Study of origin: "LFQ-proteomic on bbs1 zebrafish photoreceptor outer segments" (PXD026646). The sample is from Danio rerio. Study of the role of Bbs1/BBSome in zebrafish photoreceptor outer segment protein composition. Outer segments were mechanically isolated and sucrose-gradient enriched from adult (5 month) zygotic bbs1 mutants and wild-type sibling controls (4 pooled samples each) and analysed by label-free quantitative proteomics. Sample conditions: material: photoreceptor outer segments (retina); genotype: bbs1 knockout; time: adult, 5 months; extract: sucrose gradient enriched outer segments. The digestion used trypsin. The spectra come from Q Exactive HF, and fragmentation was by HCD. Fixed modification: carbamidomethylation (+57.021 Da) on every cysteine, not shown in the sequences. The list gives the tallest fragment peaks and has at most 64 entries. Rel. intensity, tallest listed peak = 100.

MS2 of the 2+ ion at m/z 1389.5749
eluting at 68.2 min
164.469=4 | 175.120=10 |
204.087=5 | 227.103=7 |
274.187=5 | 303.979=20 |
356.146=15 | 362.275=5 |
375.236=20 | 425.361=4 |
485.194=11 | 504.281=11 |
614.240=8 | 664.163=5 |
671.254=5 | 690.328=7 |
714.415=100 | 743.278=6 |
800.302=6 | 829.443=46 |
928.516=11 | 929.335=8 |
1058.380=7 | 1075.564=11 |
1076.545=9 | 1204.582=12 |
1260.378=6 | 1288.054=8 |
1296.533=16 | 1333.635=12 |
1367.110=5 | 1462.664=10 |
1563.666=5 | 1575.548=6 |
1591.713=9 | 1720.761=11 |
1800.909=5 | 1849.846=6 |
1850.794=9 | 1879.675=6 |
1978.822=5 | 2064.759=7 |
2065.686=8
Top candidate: GEPEEEEEEEEEEEM[+15.9949]VDPLETVR
Probability: 0.99
Calculated monoisotopic mass: 2777.1233 Da; Protein: Cytochrome b-c1 complex subunit 6 (uqcrh, Q3B750); Protein's organism: Danio rerio; Peptide ends: one end was not made by the enzyme
Peak annotations:
175.120 → y1
227.103 → internal-EP
274.187 → y2
356.146 → internal-EPE
375.236 → y3
504.281 → y4
671.254 → b6
714.415 → y6
743.278 → internal-PEEEEE
800.302 → b7
829.443 → y7
928.516 → y8
929.335 → b8
1058.380 → b9
1075.564 → y9
1204.582 → y10
1296.533 → y21^2
1333.635 → y11
1462.664 → y12
1591.713 → y13
1720.761 → y14
1978.822 → y16
2064.759 → b17